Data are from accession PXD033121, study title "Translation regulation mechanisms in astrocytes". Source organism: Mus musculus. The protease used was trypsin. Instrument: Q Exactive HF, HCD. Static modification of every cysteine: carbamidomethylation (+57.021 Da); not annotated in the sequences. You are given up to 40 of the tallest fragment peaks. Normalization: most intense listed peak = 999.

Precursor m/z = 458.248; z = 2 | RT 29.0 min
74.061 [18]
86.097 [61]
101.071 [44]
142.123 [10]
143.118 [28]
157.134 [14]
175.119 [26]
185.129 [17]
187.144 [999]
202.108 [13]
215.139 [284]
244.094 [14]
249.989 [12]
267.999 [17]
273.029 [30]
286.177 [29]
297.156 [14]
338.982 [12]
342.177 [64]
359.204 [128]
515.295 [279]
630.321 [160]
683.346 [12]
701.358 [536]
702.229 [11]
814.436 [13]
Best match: TLADGVPSR
Confidence: 0.99
Modifications: none; Chemical formula: C38H66N12O14; Explained intensity: 93%
Assigned peaks: 187.144 (a2), 701.358 (y7), 215.139 (b2), 515.295 (y5), 630.321 (y6), 359.204 (y3), 342.177 (y3-NH3), 86.097 (L/I immonium), 286.177 (b3), 175.119 (y1), 74.061 (a1), 185.129 (int(LA)), 157.134 (int(LA-CO)), 244.094 (int(ADG)), 814.436 (y8), 683.346 (y7-H2O)